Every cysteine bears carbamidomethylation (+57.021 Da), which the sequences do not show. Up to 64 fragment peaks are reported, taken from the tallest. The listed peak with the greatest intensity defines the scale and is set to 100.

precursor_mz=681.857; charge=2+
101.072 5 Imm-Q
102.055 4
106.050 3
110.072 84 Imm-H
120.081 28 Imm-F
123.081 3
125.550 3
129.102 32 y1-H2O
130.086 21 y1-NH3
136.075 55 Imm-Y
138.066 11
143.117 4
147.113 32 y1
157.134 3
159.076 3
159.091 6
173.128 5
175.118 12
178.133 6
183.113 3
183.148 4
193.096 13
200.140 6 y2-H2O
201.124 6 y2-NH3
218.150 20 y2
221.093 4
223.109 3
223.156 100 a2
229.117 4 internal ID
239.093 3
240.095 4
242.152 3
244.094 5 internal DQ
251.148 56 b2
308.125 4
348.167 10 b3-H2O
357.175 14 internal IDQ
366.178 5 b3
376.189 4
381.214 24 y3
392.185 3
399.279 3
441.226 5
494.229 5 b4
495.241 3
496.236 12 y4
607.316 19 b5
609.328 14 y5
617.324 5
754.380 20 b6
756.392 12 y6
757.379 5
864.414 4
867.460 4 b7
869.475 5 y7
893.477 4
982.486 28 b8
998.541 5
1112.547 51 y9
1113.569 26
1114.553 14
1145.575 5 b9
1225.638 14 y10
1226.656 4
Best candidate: HIDQLFLDYAK, 99%
Modifications: none; Calculated monoisotopic mass: 1361.6980 Da; Matched intensity: 79%; Backbone bonds with an ion: 10 of 10; Observed mass: 1361.699 Da; Residues the ladder does not order: none

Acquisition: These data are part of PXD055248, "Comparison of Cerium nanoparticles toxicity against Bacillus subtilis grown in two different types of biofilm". The sample comes from Bacillus subtilis. Conditions of this sample: strain: NCIB3610. The digest was prepared with trypsin. Measured on Q Exactive.